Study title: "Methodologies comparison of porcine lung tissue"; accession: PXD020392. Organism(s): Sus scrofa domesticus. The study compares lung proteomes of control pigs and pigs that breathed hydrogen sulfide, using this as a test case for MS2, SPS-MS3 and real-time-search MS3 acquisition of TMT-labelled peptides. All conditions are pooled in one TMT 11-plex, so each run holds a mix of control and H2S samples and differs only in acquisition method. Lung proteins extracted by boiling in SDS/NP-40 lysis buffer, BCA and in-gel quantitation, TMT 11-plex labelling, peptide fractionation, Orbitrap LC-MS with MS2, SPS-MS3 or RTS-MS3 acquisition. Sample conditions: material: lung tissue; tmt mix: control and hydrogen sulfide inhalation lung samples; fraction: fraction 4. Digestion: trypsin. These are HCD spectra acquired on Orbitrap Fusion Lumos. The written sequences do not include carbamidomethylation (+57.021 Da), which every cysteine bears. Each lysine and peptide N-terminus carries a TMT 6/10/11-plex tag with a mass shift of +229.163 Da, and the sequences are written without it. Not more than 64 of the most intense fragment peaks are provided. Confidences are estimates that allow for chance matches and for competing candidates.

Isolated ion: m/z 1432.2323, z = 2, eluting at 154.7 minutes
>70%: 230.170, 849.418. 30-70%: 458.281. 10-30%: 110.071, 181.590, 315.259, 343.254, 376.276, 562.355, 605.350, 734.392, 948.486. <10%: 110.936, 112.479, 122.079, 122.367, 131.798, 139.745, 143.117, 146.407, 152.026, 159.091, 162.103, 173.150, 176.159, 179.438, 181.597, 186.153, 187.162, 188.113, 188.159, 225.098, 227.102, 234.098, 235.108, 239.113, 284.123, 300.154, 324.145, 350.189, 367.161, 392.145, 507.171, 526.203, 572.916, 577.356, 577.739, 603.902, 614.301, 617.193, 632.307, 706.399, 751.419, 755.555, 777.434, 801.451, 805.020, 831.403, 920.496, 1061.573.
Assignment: IDFEDVIAEPEGTHSFDGIWK
Estimated confidence: fairly high
Elemental formula: C126[13C]8H197N27[15N]2O40; Monoisotopic mass: 2862.4482 Da; Mass error: +0.7 ppm; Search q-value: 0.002; Residues the ladder does not order: A8-I19
Fragment assignments: 230.170 (cleaved tag), 849.418 (b5), 458.281 (b2), 315.259 (a1), 562.355 (y2), 948.486 (b6), 376.276 (y1), 343.254 (b1), 605.350 (b3), 734.392 (b4), 110.071 (Imm-H), 577.356 (a3), 1061.573 (b7), 235.108 (int(SF)), 706.399 (a4), 239.113 (int(TH)), 225.098 (int(HS)), 227.102 (int(EP)), 284.123 (int(PEG)), 392.145 (int(DFE)), 507.171 (int(DFED)), 920.496 (a6), 831.403 (b5-H2O), 159.091 (Imm-W)